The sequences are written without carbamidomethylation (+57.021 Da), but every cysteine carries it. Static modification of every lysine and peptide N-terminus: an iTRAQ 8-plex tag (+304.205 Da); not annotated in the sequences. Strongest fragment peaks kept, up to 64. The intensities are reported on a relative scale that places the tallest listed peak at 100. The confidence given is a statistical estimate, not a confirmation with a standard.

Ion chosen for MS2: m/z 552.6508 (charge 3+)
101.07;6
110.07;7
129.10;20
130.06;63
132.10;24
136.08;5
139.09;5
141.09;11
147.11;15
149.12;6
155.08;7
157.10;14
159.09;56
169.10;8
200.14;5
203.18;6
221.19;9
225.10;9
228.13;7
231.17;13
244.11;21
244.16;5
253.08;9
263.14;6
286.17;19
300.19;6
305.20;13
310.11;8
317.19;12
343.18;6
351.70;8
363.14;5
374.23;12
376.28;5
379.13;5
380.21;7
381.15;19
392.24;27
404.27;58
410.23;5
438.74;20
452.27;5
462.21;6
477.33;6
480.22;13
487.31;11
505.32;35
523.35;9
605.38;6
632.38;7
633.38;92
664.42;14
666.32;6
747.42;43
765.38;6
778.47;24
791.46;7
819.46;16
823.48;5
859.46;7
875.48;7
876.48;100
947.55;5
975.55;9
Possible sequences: {"VFINLVDHGAPGI": "near certain, 99%"}
Calculated monoisotopic mass: 1654.9349 Da
Error: -2.6 ppm
Bonds covered: 7 of 12
Taxon: Penaeus vannamei
Precursor neutral mass: 1654.931 Da
Peptide ends: one end was not made by the enzyme
Residues the ladder does not order: F2-I3, D7-A10, P11-G12
Marked peaks: 110.07 = H immonium | 132.10 = y1 | 286.17 = y3 | 376.28 = a1 | 404.27 = b1 | 523.35 = a2 | 664.42 = b3 | 666.32 = y7 | 765.38 = y8 | 778.47 = b4

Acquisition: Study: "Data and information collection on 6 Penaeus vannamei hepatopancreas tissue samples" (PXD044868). Source organism: Penaeus vannamei. Conditions of this sample: material: hepatopancreas; treatment: white spot syndrome virus infection; time: 12 h post infection. The peptides come from proteins digested with trypsin. Run on Q Exactive HF.